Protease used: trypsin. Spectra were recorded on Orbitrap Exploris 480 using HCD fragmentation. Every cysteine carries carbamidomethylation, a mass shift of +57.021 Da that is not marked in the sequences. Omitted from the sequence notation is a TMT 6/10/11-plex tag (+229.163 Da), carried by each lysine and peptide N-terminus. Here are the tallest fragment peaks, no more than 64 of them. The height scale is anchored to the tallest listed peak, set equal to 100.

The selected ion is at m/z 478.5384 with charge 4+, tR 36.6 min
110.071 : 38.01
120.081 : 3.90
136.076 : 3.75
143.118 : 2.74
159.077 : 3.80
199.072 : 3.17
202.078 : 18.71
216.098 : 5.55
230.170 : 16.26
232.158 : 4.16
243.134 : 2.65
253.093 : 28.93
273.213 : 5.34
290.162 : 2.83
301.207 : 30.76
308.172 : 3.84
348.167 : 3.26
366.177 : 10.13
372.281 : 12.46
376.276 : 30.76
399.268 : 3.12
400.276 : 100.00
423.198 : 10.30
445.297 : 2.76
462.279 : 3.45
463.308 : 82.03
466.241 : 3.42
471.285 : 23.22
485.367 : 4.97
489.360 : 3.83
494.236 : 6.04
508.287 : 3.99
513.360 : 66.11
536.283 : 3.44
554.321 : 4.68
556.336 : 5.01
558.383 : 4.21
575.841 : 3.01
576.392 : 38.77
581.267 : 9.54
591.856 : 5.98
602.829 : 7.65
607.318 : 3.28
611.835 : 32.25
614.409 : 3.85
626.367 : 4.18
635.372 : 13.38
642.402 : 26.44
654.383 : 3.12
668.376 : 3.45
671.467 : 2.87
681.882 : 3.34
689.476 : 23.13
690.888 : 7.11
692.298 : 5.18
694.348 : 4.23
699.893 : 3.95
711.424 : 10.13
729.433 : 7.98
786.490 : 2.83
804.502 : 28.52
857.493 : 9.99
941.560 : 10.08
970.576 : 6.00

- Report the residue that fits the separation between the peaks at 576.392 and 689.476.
  Gap 113.084: leucine or isoleucine (L/I), residue mass 113.084.

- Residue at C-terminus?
  Lysine, i.e. K.

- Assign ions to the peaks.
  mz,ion
376.28,y1 +K
463.31,y2 +S
232.16,y2^2
576.39,y3 +L
689.48,y4 +I
804.50,y5 +D
941.56,y6 +H
471.29,y6^2
556.34,y8^2 +GI
591.86,y9^2 +A
635.37,y10^2 +S
699.89,y11^2 +E
301.21,b1 +A
400.28,b2 +V
513.36,b3 +L
642.40,b4 +E
729.43,b5 +S
857.49,b7 +AG
970.58,b8 +I
554.32,b9^2 +H
611.84,b10^2 +D
668.38,b11^2 +I
445.30,y2-H2O
558.38,y3-H2O
671.47,y4-H2O
786.49,y5-H2O
462.28,y6-H2O^2
626.37,y10-H2O^2
690.89,y11-H2O^2
711.42,b5-H2O
602.83,b10-H2O^2
273.21,a1
372.28,a2
485.37,a3
614.41,a4
159.08,int(SA)
216.10,int(SAG)
243.13,int(LE)
253.09,int(HD)
308.17,int(GIH)
366.18,int(IHD)
423.20,int(GIHD)
110.07,imm. H
230.17,whole tag

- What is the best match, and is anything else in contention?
  AVLESAGIHDILSK
How sure: 0.99

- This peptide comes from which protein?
  Small ribosomal subunit protein uS5 (rpsE, A0A1Z3W7G6, Chryseobacterium indologenes), residues 119 to 132; number of other genes with the same peptide: 1.

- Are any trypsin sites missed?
  None were missed.